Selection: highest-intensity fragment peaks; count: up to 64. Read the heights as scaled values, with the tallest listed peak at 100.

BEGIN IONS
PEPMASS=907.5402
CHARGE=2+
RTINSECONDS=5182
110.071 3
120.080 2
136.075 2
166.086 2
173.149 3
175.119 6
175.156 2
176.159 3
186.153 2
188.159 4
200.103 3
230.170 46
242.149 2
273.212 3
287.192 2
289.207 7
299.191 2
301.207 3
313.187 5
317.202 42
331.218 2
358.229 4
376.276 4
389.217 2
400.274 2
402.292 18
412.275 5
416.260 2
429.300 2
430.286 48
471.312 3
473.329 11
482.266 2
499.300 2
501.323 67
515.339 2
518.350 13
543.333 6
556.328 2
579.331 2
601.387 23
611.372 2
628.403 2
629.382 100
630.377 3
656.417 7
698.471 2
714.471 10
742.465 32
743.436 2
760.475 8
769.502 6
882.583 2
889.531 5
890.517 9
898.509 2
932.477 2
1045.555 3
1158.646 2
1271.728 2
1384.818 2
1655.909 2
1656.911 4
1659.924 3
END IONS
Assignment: [+229.1629]-AELLLLQSTAEQLR
Confidence: 0.90
Mods: a TMT 6/10/11-plex tag on the N-terminus
Formula: C77[13C]4H141N20[15N]O25
Monoisotopic mass: 1813.0512 Da
Explained intensity: 16%
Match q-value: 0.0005
Protein: Neuronal pentraxin receptor (Nptxr, Q99J85)
Order not shown by the fragments: Q7-E11, Q12-L13
What each peak is: 175.119 y1, 416.260 y3, 932.477 y8, 1045.555 y9, 1158.646 y10, 1271.728 y11, 1384.818 y12, 301.207 b1, 543.333 b3, 656.417 b4, 769.502 b5, 882.583 b6, 273.212 a1, 515.339 a3, 230.170 cleaved tag

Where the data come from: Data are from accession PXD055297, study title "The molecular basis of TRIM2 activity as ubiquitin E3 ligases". The study's record names Homo sapiens and Mus musculus. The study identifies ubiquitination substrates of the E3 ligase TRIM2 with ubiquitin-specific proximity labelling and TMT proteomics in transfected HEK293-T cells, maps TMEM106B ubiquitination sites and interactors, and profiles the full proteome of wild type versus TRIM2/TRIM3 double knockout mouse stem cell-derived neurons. Lysis, reduction/alkylation, SP3 trypsin digestion, TMT isobaric labelling, pooling, offline high pH reversed-phase fractionation; nanoLC C18 with DDA on Orbitrap Fusion Lumos, positive mode. The sample: method: TMT isobaric labelling, high pH reversed-phase fractionation, nanoLC-MS/MS DDA; fraction: fraction 3. Enzymatic digestion was performed using trypsin. Fragmentation type: HCD.